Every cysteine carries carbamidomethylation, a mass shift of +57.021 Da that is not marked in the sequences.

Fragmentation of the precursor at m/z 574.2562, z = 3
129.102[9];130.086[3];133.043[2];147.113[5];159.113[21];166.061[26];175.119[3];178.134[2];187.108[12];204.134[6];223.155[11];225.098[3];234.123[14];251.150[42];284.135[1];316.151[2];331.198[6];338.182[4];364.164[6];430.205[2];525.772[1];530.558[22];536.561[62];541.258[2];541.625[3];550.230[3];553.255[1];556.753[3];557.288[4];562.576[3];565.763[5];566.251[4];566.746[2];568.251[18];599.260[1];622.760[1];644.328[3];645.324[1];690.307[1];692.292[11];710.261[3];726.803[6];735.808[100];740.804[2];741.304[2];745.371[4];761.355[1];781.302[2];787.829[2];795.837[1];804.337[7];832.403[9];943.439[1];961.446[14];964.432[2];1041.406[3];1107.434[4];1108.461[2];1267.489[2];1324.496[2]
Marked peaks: 735.808: y13^2 | 536.561: y14^3 | 251.150: b2 | 568.251: prec-18^3 | 187.108: y2-17 | 692.292: y12^2 | 223.155: a2 | 129.102: y1-18 | 804.337: y14^2 | 364.164: y3 | 204.134: y2 | 726.803: y13-18^2 | 147.113: y1 | 338.182: b3 | 1041.406: y9 | 710.261: y6 | 225.098: internal HS | 130.086: y1-17 | 550.230: y5 | 781.302: y7 | 133.043: imm. C(cam) | 430.205: internal SGER | 787.829: b14^2 | 599.260: y10^2
Matches: {"IHSGERPYACGECGK": "probable, 85%", "LHSGERPYACGECGK": "unlikely, 15%"}
These differ only by I and L, which have the same mass.
Elemental formula: C70H109N23O24S2
Calculated mass: 1719.7457 Da
Matched intensity: 64%
Order not fixed by the main ion series: G4-E5, P7-Y8, G11-E12

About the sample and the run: The sample comes from Homo sapiens. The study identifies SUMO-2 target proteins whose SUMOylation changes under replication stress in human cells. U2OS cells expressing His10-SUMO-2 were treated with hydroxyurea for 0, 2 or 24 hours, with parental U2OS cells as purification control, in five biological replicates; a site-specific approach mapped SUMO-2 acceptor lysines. Sample details: strain: U2OS; treatment: hydroxyurea; time: 24 h; extract: His10-SUMO-2 conjugate purification (denaturing). Proteins were digested with trypsin. Fragmentation mode: HCD.